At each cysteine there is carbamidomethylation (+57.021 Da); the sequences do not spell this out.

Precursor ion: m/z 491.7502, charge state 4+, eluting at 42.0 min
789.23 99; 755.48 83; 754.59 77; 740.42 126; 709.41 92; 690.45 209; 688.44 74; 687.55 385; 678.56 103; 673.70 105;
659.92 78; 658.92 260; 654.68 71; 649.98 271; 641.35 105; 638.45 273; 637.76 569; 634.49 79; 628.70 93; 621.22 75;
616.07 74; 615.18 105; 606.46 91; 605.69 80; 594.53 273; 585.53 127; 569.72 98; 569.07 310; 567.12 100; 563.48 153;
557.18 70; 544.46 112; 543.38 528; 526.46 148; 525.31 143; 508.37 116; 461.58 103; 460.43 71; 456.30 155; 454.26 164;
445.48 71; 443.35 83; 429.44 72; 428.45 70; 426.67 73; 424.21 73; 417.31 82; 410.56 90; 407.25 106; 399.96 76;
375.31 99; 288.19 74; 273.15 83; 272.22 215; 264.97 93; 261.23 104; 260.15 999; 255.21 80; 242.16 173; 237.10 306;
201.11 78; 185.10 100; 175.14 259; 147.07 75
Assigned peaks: 147.07 [y1 +K], 260.15 [y2 +L], 375.31 [y3 +D], 740.42 [y6 +HLD], 508.37 [y8^2 +M(+15.99)K], 594.53 [y10^2 +N(+0.98)G], 637.76 [y11^2 +S], 456.30 [b4], 543.38 [b5 +S], 272.22 [b5^2], 690.45 [b6 +F], 569.07 [b15^3], 242.16 [y2-18], 525.31 [b5-18], 544.46 [b5 iso1]
Candidate: KVLDSFSN(+0.98)GM(+15.99)KHLDDLK
Confidence: fairly high
PTMs: deamidation on N8 and oxidation on M10 | Calculated mass: 1962.9721 Da | Precursor error: -0.2 ppm | Order not fixed by the main ion series: K1-D4, N8-G9, M10-K11, H12-D14

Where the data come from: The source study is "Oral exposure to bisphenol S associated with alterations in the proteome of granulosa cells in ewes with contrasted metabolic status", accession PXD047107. The sample is from Ovis aries. Experimental condition: strain: Ile-de-France; material: granulosa cells from preovulatory follicles; fraction: gel band 4. The protease here was trypsin. Instrument for these spectra: LTQ Orbitrap Velos. Fragment m/z values are accurate only to about 0.5.